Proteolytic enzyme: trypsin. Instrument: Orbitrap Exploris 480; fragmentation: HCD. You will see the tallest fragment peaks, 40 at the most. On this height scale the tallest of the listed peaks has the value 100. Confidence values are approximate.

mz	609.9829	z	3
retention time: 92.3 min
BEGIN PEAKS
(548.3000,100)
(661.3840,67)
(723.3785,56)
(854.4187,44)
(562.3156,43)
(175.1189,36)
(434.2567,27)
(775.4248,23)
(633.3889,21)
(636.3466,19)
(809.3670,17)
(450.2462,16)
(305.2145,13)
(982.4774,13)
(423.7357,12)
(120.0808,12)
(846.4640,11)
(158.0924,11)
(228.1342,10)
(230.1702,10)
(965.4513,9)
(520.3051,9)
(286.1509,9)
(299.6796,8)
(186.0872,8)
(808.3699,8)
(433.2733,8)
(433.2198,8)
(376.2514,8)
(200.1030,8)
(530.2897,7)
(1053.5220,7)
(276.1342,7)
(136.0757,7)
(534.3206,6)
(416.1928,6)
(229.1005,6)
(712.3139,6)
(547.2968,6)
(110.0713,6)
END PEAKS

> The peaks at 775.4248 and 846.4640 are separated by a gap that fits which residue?
Gap of 71.0392 observed, consistent with residue mass 71.0371 for alanine (A).

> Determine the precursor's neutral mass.
Evaluating 3 × (m/z − 1.00728) gives 1826.927 Da.

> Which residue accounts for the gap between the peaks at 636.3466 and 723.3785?
The residue mass of serine (S) is 87.0320, which matches the gap of 87.0319.

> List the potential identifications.
(+304.21)-ENLNAQMSSVFQR
Assignment confidence: confident, 99%

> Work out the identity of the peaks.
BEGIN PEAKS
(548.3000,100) b2
(661.3840,67) b3
(723.3785,56) y6
(854.4187,44) y7
(562.3156,43) unassigned
(175.1189,36) y1
(434.2567,27) b1
(775.4248,23) b4
(633.3889,21) a3
(636.3466,19) y5
(809.3670,17) unassigned
(450.2462,16) y3
(305.2145,13) whole tag
(982.4774,13) y8
(423.7357,12) unassigned
(120.0808,12) immonium F
(846.4640,11) b5
(158.0924,11) y1-NH3
(228.1342,10) int(NL)
(230.1702,10) unassigned
(965.4513,9) y8-NH3
(520.3051,9) a2
(286.1509,9) y2-NH3
(299.6796,8) unassigned
(186.0872,8) int(NA)
(808.3699,8) unassigned
(433.2733,8) unassigned
(433.2198,8) y3-NH3
(376.2514,8) unassigned
(200.1030,8) int(AQ)
(530.2897,7) b2-H2O
(1053.5220,7) y9
(276.1342,7) int(FQ)
(136.0757,7) unassigned
(534.3206,6) unassigned
(416.1928,6) unassigned
(229.1005,6) unassigned
(712.3139,6) unassigned
(547.2968,6) unassigned
(110.0713,6) unassigned
END PEAKS

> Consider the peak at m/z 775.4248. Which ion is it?
Identity of m/z 775.4248: b4 - the first 4 residues (ENLN), charge 1+.

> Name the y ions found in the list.
y1, y3, y5, y6, y7, y8 and y9.